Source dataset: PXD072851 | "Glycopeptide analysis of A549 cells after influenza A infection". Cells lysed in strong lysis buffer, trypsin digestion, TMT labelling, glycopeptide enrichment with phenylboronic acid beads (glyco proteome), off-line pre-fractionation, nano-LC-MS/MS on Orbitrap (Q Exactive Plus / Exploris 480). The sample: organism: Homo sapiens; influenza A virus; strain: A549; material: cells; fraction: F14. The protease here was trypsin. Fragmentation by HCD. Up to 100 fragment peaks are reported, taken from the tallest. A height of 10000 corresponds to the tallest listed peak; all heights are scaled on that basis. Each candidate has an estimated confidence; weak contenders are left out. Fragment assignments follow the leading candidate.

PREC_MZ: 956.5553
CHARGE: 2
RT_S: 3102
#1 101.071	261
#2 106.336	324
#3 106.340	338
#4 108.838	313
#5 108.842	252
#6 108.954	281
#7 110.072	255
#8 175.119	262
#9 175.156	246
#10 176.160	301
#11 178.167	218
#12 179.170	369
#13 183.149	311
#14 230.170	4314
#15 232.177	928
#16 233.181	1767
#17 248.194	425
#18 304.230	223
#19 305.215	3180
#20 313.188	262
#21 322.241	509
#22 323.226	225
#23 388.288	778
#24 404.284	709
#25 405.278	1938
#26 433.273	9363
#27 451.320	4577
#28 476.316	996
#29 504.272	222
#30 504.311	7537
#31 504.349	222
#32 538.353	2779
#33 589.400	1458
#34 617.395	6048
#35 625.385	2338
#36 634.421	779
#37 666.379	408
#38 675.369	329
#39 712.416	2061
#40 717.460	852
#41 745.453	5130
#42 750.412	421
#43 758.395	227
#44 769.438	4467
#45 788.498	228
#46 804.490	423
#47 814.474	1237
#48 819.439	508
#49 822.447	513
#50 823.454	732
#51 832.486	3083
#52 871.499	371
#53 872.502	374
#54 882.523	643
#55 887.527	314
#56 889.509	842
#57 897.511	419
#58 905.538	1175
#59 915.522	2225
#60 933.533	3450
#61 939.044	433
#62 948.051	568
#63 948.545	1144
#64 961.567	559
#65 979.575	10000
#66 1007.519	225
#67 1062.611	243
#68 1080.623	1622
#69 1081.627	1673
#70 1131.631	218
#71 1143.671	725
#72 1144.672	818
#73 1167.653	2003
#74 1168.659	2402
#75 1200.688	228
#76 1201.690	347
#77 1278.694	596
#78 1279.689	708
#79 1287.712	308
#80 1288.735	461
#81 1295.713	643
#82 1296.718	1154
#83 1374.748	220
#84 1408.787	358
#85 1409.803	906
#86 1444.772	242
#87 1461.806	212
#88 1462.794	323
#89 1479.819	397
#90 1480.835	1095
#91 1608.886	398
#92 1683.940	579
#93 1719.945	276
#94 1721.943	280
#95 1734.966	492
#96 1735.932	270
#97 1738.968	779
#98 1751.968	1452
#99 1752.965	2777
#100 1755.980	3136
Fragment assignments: {"y1": 451.32, "y2": 538.35, "y3": 625.39, "y4": 712.42, "y5": 769.44, "y6": 882.52, "y7": 979.58, "y8": 1080.62, "y9": 1167.65, "y10": 1295.71, "y11": 1408.79, "b1": 433.27, "b2": 504.31, "b3": 617.40, "b4": 745.45, "b5": 832.49, "b6": 933.53, "b8": 1143.67, "b9": 1200.69, "b10": 1287.71, "b11": 1374.75, "y7-H2O": 961.57, "y8-H2O": 1062.61, "y10-NH3": 1278.69, "b5-H2O": 814.47, "b6-H2O": 915.52, "b12-NH3": 1444.77, "a1": 405.28, "a2": 476.32, "a3": 589.40, "a4": 717.46, "a5": 804.49, "a6": 905.54, "int. ALQ": 313.19, "imm. Q": 101.07, "whole tag": 305.22, "y8 isotope": 1081.63, "b8 isotope": 1144.67, "y9 isotope": 1168.66, "y10-NH3 isotope": 1279.69}
Best match: (+304.21)-QALQSTPLGSSSK(+304.21) - 0.99
Formula: C70[13C]14H144N18[15N]4O27
Mass error: +2.0 ppm
Matched intensity: 70%
Bond coverage: 12 of 12
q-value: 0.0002
Protein match: Protein transport protein Sec16A (SEC16A, O15027)
Species: Homo sapiens
Residues whose order the peaks leave open: none